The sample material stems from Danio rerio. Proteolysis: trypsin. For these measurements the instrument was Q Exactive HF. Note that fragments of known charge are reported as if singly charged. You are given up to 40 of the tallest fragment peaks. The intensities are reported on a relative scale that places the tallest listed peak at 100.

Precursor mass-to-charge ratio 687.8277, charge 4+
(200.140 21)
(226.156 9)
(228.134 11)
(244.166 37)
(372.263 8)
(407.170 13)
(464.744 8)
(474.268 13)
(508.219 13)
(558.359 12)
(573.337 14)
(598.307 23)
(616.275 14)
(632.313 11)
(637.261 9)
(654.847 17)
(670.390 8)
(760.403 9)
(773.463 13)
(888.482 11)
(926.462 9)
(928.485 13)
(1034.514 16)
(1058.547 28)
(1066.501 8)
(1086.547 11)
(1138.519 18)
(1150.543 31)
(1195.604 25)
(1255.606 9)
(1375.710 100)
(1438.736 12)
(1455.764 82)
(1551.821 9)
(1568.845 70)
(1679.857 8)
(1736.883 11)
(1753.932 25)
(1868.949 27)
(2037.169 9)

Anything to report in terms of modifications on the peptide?
No, there is none to report.

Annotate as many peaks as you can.
226.156: y2-H2O+ | 244.166: y2+ | 372.263: y3+ | 407.170: b3+ | 508.219: b4+ | 558.359: y5+ | 598.307: y10++ | 637.261: b5+ | 654.847: y11++ | 926.462: y16-NH3++ | 1058.547: y9+ | 1195.604: y10+ | 1255.606: y21-H2O++ | 1438.736: y12-NH3+ | 1455.764: y12+ | 1551.821: y13-NH3+ | 1568.845: y13+ | 1679.857: y14-NH3+ | 1736.883: y15-NH3+ | 1753.932: y15+ | 1868.949: y16+

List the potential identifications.
* YGWTENEDGQIFIHNQEESVKPK, probability 99%

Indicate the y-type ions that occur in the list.
y2, y3, y5, y9, y10, y11, y12, y13, y15 and y16.